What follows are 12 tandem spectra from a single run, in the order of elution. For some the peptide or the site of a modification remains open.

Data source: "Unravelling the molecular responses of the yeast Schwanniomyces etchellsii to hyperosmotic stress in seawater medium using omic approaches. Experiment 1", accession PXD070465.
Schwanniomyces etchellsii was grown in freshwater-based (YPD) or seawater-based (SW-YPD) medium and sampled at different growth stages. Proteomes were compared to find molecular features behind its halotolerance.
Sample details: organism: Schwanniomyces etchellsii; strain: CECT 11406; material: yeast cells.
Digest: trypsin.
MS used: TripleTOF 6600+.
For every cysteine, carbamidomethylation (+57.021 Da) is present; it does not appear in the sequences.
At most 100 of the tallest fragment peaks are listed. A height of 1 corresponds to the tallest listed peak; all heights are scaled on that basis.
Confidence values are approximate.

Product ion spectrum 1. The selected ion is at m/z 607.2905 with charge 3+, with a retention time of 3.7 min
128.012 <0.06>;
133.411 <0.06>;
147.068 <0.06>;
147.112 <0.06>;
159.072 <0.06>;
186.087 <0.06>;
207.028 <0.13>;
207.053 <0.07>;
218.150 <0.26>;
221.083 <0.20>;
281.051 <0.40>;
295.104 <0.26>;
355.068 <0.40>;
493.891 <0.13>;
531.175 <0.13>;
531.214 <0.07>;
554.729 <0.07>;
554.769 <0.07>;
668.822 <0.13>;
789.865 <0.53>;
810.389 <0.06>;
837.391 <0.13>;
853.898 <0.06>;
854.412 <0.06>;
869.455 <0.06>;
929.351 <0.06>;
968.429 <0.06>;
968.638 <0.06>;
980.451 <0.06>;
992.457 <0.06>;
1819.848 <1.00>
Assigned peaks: 147.11: y1, 218.15: y2, 869.46: y7, 789.87: y13^2, 853.90: y14^2, 668.82: b11^2, 837.39: b14^2
First choice: LQDEHEQAQKEHEAK [0.90]
Modifications: none | Chemical formula: C75H118N24O29 | Theoretical neutral mass: 1818.8497 Da | Measured neutral mass: 1818.850 Da | Residues the ladder does not order: D3-A8, Q9-E11, H12-E13

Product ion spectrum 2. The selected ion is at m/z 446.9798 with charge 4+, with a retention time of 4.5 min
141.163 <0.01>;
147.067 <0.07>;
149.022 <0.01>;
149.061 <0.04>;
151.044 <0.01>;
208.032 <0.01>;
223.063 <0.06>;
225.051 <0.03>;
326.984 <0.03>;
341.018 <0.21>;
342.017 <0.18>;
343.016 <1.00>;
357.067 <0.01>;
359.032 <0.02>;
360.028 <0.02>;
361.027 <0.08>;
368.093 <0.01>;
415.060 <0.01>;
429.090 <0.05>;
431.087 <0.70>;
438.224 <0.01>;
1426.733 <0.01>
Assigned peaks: -
First choice: no confident match
Measured neutral mass: 1783.890 Da

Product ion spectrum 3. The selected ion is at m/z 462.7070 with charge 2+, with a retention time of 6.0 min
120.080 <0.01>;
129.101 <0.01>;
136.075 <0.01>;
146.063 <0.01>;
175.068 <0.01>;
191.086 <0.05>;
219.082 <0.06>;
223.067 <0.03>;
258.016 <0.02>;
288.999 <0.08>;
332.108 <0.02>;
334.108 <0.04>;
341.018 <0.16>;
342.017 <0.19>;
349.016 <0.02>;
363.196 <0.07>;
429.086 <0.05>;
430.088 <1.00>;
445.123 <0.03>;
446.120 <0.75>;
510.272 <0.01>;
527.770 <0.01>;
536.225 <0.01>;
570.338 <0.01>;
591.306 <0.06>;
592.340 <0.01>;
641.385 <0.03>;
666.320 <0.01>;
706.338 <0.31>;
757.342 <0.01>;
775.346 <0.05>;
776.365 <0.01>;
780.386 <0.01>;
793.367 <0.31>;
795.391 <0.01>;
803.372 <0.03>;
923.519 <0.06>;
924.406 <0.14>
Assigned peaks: 363.20: y3, 591.31: y5, 706.34: y6, 793.37: y7, 219.08: b2, 334.11: b3, 775.35: y7-H2O, 191.09: a2, 924.41: prec, 332.11: internal SDE
First choice: MSDEVTSR [0.65]
Measured neutral mass: 923.399 Da

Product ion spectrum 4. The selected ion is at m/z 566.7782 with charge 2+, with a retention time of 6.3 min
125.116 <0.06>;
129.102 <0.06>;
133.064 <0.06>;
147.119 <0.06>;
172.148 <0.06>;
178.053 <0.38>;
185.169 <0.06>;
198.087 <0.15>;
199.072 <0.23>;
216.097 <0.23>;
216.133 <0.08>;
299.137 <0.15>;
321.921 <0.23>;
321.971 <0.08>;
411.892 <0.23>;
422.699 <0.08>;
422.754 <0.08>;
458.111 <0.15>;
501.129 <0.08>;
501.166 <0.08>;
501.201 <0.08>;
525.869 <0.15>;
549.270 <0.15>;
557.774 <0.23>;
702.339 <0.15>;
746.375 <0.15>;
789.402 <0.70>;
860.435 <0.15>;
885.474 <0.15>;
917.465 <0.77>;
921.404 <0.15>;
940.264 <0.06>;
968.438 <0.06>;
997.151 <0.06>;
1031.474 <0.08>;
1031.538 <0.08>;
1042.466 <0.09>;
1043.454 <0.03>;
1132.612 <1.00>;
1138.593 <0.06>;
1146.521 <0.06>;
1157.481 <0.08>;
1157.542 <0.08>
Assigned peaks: 789.40: y7, 860.44: y8, 917.47: y9, 216.10: b2, 129.10: y1-H2O, 198.09: b2-H2O, 199.07: b2-NH3, 501.20: b6-NH3, 968.44: b10-H2O, 557.77: prec-H2O^2
First choice: TNGASSPELEK [0.70]
Measured neutral mass: 1131.542 Da

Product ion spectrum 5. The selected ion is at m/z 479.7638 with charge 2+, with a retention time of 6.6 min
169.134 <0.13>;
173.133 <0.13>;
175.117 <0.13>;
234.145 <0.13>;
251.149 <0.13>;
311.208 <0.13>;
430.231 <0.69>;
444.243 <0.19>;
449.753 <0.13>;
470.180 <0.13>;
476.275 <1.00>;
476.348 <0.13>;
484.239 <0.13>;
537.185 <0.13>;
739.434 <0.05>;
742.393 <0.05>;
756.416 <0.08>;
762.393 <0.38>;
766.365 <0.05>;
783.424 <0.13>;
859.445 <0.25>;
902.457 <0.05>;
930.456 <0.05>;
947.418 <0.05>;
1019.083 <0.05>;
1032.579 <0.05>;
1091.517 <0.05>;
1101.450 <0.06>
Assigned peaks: 476.28: y4, 762.39: y8, 859.45: y9, 430.23: y9^2, 169.13: a2
First choice: VPAAGSDITK [0.40]
Measured neutral mass: 957.513 Da

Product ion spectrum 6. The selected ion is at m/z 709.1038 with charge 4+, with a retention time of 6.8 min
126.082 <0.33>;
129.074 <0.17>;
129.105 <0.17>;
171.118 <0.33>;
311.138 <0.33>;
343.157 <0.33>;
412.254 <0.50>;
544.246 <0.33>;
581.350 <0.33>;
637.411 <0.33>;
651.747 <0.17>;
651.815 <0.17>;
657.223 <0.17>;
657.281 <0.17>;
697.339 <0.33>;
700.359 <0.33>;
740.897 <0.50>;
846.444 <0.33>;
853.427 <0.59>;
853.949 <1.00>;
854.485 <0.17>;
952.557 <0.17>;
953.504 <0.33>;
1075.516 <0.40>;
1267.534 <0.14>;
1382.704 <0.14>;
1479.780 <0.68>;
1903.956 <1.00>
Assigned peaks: 412.25: y4, 637.41: y6, 1382.70: y12, 1479.78: y13, 853.43: y15^2, 1903.96: y17, 311.14: b3-NH3, 697.34: b8-H2O
First choice: QQAAAASSNTPTPEPEETEEKPKPAPK [0.60]
Measured neutral mass: 2832.386 Da

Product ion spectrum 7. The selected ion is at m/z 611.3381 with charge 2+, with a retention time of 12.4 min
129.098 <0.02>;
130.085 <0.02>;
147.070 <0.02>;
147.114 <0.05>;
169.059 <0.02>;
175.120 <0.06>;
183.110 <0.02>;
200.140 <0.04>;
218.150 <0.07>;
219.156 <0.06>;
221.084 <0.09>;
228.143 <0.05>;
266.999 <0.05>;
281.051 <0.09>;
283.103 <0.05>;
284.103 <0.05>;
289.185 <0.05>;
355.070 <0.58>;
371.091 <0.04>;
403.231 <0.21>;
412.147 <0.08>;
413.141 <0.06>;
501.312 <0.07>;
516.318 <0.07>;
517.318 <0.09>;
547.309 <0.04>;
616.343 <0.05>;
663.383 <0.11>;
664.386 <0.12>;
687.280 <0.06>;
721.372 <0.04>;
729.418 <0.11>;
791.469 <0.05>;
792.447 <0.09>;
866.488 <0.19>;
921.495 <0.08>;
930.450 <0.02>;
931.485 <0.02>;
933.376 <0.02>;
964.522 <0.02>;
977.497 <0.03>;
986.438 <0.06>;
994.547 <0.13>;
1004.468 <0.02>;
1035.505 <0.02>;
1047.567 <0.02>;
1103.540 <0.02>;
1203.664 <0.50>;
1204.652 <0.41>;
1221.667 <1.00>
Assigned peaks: 175.12: y1, 501.31: y4, 616.34: y5, 729.42: y6, 866.49: y7, 994.55: y8, 547.31: y9^2, 721.37: b6, 1047.57: b9, 200.14: a2
First choice: QVQHLDNLVR [0.90]
Modifications: none | Chemical formula: C52H88N18O16 | Theoretical neutral mass: 1220.6626 Da | Measured neutral mass: 1220.662 Da | Residues the ladder does not order: N7-V9

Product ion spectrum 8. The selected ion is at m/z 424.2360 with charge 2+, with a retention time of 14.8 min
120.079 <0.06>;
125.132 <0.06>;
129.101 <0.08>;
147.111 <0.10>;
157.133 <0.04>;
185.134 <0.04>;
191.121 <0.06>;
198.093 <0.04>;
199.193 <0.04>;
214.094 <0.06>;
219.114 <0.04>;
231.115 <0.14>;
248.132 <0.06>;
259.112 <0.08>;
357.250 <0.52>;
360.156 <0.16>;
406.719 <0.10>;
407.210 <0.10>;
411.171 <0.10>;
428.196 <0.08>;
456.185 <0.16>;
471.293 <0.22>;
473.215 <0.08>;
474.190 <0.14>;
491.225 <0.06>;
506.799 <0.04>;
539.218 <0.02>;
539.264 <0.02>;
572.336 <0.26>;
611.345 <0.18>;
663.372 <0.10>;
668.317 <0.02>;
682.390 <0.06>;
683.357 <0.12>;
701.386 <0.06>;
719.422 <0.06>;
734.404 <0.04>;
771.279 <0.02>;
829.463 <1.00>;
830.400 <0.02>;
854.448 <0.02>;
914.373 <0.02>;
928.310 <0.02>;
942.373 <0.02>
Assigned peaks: 147.11: y1, 357.25: y3, 471.29: y4, 572.34: y5, 719.42: y6, 491.23: b4, 129.10: y1-H2O, 701.39: y6-H2O, 259.11: b2-NH3, 360.16: b3-NH3, 473.22: b4-H2O, 474.19: b4-NH3, 683.36: b6-H2O, 120.08: immonium F
First choice: QFTNPLK [0.95]
Modifications: none | Chemical formula: C39H62N10O11 | Theoretical neutral mass: 846.4600 Da | Measured neutral mass: 846.457 Da | Residues the ladder does not order: P5-L6

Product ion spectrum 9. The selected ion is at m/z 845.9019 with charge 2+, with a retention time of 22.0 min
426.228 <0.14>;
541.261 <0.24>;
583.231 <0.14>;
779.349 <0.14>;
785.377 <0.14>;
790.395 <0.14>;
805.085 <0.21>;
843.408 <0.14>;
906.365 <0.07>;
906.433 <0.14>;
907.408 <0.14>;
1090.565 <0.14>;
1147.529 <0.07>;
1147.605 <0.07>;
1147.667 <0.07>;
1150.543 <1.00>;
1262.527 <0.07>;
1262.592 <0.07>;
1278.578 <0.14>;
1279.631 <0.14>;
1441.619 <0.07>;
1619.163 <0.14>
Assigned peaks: 1150.54: y9, 1278.58: y10, 541.26: b5, 785.38: b7
First choice: DPSLQPFPQNPYCK [0.60]
Measured neutral mass: 1689.789 Da

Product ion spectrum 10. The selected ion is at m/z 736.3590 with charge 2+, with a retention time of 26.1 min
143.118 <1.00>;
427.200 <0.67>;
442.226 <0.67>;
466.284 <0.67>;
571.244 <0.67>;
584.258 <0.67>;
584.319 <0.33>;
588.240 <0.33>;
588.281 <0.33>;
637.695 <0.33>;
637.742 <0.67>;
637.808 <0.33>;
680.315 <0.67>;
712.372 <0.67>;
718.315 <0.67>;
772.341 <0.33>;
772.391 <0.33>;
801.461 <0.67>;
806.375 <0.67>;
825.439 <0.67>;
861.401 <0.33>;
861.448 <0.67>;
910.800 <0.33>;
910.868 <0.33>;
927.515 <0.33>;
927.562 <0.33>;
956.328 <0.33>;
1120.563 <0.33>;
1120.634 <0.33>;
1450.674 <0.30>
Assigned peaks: -
First choice: unknown
Measured neutral mass: 1470.703 Da

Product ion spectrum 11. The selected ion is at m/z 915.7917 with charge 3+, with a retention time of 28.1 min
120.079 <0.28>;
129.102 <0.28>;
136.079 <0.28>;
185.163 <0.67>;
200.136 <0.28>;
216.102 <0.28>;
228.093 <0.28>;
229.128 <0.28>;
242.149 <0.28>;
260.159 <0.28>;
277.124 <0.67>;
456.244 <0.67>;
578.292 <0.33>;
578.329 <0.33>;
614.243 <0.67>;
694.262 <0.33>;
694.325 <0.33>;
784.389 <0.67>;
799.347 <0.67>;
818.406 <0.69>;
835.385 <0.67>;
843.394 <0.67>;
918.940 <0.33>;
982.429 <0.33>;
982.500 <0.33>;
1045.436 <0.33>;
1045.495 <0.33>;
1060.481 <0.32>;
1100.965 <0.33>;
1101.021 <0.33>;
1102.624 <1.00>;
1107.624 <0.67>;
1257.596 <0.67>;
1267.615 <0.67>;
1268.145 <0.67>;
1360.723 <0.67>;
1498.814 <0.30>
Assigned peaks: -
First choice: unassigned
Measured neutral mass: 2744.353 Da

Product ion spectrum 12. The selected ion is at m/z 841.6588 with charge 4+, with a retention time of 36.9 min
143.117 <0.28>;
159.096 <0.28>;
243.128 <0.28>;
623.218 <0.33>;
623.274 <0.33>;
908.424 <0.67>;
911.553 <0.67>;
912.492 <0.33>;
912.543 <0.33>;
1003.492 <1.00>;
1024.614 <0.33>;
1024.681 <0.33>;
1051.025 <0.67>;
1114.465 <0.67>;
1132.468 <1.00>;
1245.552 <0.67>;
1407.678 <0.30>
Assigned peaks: 1003.49: y18^2, 1132.47: b11, 1245.55: b12, 1051.03: y19-H2O^2, 1114.47: b11-H2O
First choice: FPEVPSSADDSILDEFDDAADTSKVEVPVRL [0.55]
Measured neutral mass: 3362.606 Da